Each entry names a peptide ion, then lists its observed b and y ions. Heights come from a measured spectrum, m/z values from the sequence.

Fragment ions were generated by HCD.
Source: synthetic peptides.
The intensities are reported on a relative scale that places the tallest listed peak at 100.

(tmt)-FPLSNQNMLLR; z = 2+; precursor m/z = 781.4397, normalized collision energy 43
(175.119,100) = y1
(288.203,13) = y2
(377.239,95) = b1
(401.287,13) = y3
(474.291,12) = b2
(532.328,10) = y4
(587.375,37) = b3
(646.370,12) = y5
(674.407,23) = b4
(774.429,10) = y6
(788.450,16) = b5
(888.472,11) = y7
(916.509,12) = b6
(975.504,27) = y8
(1030.552,18) = b7
(1088.588,12) = y9
(1185.641,85) = y10
(1387.760,8) = b10

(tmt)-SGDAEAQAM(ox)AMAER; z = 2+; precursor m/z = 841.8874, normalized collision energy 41
(175.119,88) = y1
(304.162,12) = y2
(317.202,11) = b1
(374.224,12) = b2
(375.199,14) = y3
(489.251,100) = b3
(560.288,27) = b4
(577.276,19) = y5
(689.330,80) = b5
(760.367,42) = b6
(888.426,36) = b7
(959.463,31) = b8

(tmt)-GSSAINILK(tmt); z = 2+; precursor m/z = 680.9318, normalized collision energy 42
(287.192,14) = b1
(374.224,12) = b2
(376.276,100) = y1
(415.289,4) = y5++
(461.256,24) = b3
(489.360,34) = y2
(532.293,55) = b4
(602.444,9) = y3
(645.377,28) = b5
(716.487,18) = y4
(759.420,64) = b6
(829.571,5) = y5
(872.504,22) = b7
(985.588,9) = b8

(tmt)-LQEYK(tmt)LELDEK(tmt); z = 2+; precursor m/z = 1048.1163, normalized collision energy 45
(343.254,100) = b1
(376.276,69) = y1
(471.313,75) = b2
(505.318,76) = y2
(560.842,7) = b5++
(600.355,90) = b3
(620.345,21) = y3
(733.429,14) = y4
(763.419,47) = b4
(862.472,14) = y5
(975.556,19) = y6
(1120.677,40) = b5
(1233.761,9) = b6
(1362.803,11) = b7

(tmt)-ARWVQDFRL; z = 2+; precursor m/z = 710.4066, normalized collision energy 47
(132.102,4) = y1
(288.203,9) = y2
(301.207,44) = b1
(435.271,100) = y3
(435.761,5) = b5++
(457.308,29) = b2
(493.274,36) = b6++
(643.388,6) = b3
(742.456,10) = b4
(870.515,8) = b5
(985.542,29) = b6
(1132.610,9) = b7

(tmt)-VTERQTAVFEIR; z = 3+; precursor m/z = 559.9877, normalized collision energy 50
(175.119,100) = y1
(288.203,52) = y2
(329.239,36) = b1
(358.219,13) = b4++
(417.246,8) = y3
(430.286,28) = b2
(472.772,10) = b6++
(508.290,21) = b7++
(557.825,6) = b8++
(559.329,23) = b3
(564.314,16) = y4
(663.382,10) = y5
(715.430,7) = b4
(734.420,11) = y6
(835.467,7) = y7
(963.526,5) = y8
(1015.573,3) = b7

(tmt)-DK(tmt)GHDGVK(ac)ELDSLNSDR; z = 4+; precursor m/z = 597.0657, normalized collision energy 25
(175.119,5) = y1
(346.172,4) = y6++
(356.866,5) = b6+++
(377.178,7) = y3
(389.889,4) = b7+++
(446.591,44) = b8+++
(448.771,5) = b4++
(460.228,4) = y8++
(489.605,100) = b9+++
(491.221,26) = y4
(506.285,7) = b5++
(527.300,31) = b10+++
(534.796,8) = b6++
(565.642,58) = b11+++
(584.330,45) = b7++
(594.653,19) = b12+++
(604.305,15) = y5
(609.802,12) = y10++
(669.383,21) = b8++
(691.337,31) = y6
(733.904,34) = b9++
(790.446,3) = b10++
(806.364,48) = y7
(847.959,8) = b11++
(919.448,20) = y8
(1048.491,19) = y9
(1218.596,4) = y10

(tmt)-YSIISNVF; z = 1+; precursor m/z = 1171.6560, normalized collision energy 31
(393.234,31) = b1
(480.266,71) = b2
(593.350,100) = b3
(706.434,98) = b4
(793.466,55) = b5
(907.509,94) = b6
(1006.577,53) = b7

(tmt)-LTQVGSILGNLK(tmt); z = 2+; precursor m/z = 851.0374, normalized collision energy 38
(343.254,100) = b1
(376.276,93) = y1
(444.302,56) = b2
(489.360,33) = y2
(572.361,88) = b3
(603.403,19) = y3
(660.424,55) = y4
(671.429,41) = b4
(728.450,17) = b5
(773.508,42) = y5
(815.482,37) = b6
(886.592,11) = y6
(928.567,23) = b7
(973.624,11) = y7
(1030.646,43) = y8
(1041.651,18) = b8
(1098.672,6) = b9
(1129.714,18) = y9
(1212.715,12) = b10
(1257.773,9) = y10
(1325.799,6) = b11
(1358.820,15) = y11

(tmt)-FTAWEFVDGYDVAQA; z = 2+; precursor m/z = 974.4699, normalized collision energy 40
(218.114,7) = y2
(289.151,2) = y3
(377.239,17) = b1
(478.286,26) = b2
(549.323,58) = b3
(735.403,41) = b4
(864.445,100) = b5
(1011.514,35) = b6
(1110.582,7) = b7
(1225.609,8) = b8
(1282.631,5) = b9
(1560.721,2) = b11

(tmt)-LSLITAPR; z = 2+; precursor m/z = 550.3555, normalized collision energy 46
(175.119,43) = y1
(272.172,33) = y2
(343.209,15) = y3
(343.254,54) = b1
(430.286,72) = b2
(444.257,13) = y4
(543.370,100) = b3
(557.341,9) = y5
(656.454,48) = b4
(670.425,8) = y6
(828.539,3) = b6